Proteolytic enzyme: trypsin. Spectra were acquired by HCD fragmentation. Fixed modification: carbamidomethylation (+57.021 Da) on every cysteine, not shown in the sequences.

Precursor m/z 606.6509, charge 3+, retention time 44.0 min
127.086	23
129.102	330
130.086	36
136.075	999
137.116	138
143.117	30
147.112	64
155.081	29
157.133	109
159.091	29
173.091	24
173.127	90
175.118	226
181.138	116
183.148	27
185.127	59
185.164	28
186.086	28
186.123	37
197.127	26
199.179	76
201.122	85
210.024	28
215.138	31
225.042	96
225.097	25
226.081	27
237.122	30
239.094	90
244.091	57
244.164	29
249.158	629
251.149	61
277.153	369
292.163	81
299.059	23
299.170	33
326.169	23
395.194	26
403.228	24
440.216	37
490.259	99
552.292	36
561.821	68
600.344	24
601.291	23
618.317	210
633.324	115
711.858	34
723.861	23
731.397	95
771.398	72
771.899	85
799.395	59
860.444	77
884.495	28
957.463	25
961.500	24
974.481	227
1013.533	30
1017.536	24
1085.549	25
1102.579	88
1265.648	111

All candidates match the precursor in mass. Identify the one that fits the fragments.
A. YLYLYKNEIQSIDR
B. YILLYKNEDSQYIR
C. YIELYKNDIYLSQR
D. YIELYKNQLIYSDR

Answer A: YLYLYKNEIQSIDR.

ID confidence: 0.99
Interpreted peaks: 136.075 = Y immonium; 173.127 = int. SI-CO; 175.118 = y1; 201.122 = int. SI; 226.081 = int. NE-H2O; 237.122 = y4-NH3++; 244.091 = int. NE; 249.158 = a2; 277.153 = b2; 292.163 = int. YK; 403.228 = y3; 440.216 = b3; 490.259 = y4; 552.292 = y13+++; 601.291 = y5-NH3; 618.317 = y5; 633.324 = y10++; 731.397 = y6; 771.398 = y12++; 771.899 = y12++ isotope; 860.444 = y7; 957.463 = y8-NH3; 974.481 = y8; 1085.549 = y9-NH3; 1102.579 = y9; 1265.648 = y10